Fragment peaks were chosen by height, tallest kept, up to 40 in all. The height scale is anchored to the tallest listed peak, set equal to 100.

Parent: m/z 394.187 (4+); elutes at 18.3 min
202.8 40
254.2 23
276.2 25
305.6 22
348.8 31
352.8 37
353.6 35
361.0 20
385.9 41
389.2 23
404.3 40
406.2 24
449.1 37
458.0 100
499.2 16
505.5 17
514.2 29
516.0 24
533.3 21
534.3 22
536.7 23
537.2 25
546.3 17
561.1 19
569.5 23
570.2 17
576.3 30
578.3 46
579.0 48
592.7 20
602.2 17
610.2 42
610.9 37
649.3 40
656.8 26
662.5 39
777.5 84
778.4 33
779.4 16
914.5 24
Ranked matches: {"TPGVM[+15.9949]GTHDEETRK": "firm"}
Modifications: oxidation on M5; Theoretical neutral mass: 1572.7202 Da; Bonds covered: 7 of 13; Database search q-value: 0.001; Neutral mass: 1572.719 Da
Fragment ions:
- 404.3: y3 +TRK
- 202.8: y3++
- 533.3: y4 +E
- 662.5: y5 +E
- 777.5: y6 +D
- 389.2: y6++
- 914.5: y7 +H
- 458.0: y7++
- 305.6: y7+++
- 537.2: y9++ +GT
- 610.2: y10++ +M[+15.9949]
- 778.4: y6 M+1

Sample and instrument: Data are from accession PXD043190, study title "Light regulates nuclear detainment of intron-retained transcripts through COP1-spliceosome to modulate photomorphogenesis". The sample is from Arabidopsis thaliana. Recorded for this sample: genotype: DCS6 overexpression (YFP tag); treatment: immunoprecipitation bait DCS6 (YFP tag). Enzyme: trypsin. Recorded with HCD fragmentation (instrument: Orbitrap Fusion). The fragment scans are low resolution (about ±0.5 m/z).